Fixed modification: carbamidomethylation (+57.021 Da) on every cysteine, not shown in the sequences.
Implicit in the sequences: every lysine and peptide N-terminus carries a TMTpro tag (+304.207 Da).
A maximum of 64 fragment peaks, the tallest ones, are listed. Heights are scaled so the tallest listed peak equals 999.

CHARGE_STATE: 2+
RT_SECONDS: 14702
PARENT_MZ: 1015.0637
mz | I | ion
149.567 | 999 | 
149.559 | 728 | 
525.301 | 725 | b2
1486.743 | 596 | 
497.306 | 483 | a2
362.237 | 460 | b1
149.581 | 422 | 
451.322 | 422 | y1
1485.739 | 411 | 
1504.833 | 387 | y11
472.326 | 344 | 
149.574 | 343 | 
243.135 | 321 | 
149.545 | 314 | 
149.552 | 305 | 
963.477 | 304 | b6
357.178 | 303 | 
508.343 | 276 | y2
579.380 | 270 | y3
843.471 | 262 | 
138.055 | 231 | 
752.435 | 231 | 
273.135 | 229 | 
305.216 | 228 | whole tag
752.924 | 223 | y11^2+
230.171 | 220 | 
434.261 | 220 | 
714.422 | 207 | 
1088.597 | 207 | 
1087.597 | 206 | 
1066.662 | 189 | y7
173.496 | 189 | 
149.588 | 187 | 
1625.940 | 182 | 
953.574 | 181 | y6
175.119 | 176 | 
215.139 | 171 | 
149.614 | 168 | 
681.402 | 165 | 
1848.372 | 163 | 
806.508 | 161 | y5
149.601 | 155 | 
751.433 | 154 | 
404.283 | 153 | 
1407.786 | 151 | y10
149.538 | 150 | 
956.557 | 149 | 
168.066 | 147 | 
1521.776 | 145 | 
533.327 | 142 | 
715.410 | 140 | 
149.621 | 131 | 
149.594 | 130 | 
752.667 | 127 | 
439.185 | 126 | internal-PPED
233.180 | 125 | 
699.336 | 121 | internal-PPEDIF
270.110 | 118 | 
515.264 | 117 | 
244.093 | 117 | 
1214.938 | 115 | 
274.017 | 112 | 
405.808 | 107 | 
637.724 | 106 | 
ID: GYPPEDIFNLAGK
How sure: firm
Calculated monoisotopic mass: 2028.1177 Da; Source protein: N-acetylneuraminate-9-phosphate synthase (Nans, Q99J77); Residues: 321-333; Organism: Mus musculus; Residues whose order the peaks leave open: P4-D6, N9-L10

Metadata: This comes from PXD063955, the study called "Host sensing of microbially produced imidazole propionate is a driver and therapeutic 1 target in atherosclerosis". Taxonomy: Mus musculus. The enzyme used for digestion was trypsin. Fragmentation: HCD; instrument: Orbitrap Fusion.